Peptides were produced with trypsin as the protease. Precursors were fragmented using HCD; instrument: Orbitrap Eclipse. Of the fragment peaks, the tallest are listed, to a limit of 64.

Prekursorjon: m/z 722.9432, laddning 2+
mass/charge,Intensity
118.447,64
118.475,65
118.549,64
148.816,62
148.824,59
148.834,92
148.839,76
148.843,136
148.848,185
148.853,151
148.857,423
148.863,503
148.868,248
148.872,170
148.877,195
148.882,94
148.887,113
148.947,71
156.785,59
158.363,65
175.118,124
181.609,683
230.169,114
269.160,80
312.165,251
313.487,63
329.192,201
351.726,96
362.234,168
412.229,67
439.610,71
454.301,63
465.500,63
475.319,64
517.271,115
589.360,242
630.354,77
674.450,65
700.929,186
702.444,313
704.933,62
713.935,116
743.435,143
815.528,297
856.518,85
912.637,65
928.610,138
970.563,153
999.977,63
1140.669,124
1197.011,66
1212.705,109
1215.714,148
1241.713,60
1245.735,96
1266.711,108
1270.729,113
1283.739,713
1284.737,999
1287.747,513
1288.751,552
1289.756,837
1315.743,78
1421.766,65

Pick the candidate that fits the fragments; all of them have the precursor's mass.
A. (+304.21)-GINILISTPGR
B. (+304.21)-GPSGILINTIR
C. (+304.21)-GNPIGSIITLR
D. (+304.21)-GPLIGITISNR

Option: A; peptide: (+304.21)-GINILISTPGR. b and y ions matched to peaks: 13 for A, 2 for B, 5 for C and 2 for D.

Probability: 0.99
Marked peaks: 175.118 [y1], 312.165 [y3-17], 329.192 [y3], 362.234 [b1], 412.229 [y4-18], 454.301 [internal-INIL], 475.319 [b2], 517.271 [y5], 589.360 [b3], 630.354 [y6], 674.450 [a4], 702.444 [b4], 713.935 [p-18^2], 743.435 [y7], 815.528 [b5], 856.518 [y8], 928.610 [b6], 970.563 [y9]